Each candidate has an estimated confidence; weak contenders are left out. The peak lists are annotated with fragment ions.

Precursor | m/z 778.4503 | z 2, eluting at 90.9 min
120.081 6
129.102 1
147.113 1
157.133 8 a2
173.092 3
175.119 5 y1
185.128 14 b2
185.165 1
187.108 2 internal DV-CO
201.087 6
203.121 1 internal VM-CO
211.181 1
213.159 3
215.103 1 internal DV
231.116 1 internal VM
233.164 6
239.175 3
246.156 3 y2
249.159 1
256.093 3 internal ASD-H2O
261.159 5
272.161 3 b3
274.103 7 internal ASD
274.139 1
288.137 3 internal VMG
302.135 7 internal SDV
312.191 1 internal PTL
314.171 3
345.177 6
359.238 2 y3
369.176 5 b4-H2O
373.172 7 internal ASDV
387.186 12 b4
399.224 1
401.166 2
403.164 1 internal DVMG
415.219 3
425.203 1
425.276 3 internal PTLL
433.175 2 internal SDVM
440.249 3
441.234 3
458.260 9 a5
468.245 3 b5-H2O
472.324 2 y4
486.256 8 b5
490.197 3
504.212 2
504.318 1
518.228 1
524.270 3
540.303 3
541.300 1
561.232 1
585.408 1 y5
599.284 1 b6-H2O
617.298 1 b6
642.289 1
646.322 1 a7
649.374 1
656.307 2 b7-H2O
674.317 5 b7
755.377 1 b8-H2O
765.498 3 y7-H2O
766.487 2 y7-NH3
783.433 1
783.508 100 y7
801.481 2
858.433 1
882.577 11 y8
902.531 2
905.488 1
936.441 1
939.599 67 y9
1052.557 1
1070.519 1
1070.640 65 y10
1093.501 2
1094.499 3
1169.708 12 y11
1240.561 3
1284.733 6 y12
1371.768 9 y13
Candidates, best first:
- LASDVMGVPTLLLAR: confident
Precursor mass error: +3.7 ppm
Explained intensity: 80%
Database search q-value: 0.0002
Source protein: Isocitrate lyase (THSYN_16275, A0A2K8UAA6)
Position in protein: 218-232
Protein's organism: Candidatus Thiodictyon
Measured neutral mass: 1554.886 Da
Stretches of unproven order: L1-A2, P9-T10

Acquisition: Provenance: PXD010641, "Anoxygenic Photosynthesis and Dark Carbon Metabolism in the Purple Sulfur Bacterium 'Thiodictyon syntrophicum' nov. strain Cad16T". Biological source: Candidatus Thiodictyon syntrophicum str. Cad16. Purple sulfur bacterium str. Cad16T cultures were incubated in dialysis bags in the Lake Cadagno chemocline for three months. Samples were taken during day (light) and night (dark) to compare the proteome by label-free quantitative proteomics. The sample: strain: Cad16T; genome: GCA_002813775.1; material: cells from in situ dialysis bag culture; medium: autotrophic Pfennig's medium II; setting: Lake Cadagno chemocline, in situ. Enzyme used for proteolysis: trypsin. Instrument = Q Exactive; fragmentation = HCD.